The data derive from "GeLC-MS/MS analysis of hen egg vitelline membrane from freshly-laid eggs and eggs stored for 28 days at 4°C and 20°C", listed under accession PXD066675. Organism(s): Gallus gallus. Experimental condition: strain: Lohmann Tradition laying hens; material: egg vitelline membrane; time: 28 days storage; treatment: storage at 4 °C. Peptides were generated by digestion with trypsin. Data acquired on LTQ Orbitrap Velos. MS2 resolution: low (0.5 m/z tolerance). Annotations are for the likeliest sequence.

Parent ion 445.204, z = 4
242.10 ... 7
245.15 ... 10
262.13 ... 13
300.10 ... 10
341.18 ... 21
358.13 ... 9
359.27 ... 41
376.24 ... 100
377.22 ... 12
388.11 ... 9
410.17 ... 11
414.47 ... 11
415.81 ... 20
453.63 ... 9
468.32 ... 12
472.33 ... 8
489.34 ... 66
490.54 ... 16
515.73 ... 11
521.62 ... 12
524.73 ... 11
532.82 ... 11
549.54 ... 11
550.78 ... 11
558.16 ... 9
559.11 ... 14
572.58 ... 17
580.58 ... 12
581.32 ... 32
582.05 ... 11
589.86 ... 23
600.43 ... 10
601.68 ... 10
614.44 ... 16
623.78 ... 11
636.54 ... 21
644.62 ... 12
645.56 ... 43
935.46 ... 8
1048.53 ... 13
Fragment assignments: 376.24: y3, 489.34: y4, 645.56: b12²⁺, 359.27: y3-NH3, 581.32: b11²⁺, 589.86: y10²⁺, 636.54: b12-H2O²⁺, 490.54: y4 isotope, 262.13: y2, 1048.53: b10, 377.22: y3 isotope, 468.32: b9²⁺, 524.73: b10²⁺, 515.73: b10-H2O²⁺, 245.15: y2-NH3 or y4²⁺, 600.43: y5-NH3 or b6, 358.13: y3-H2O or b7²⁺, 935.46: b9, 472.33: y4-NH3
Leading candidate: NTDGSTDYGILQINSR with an aluminium ion in place of three protons (+23.958 Da); the site is not settled, probability 40%; or none of these, probability 60%
Observed mass: 1776.787 Da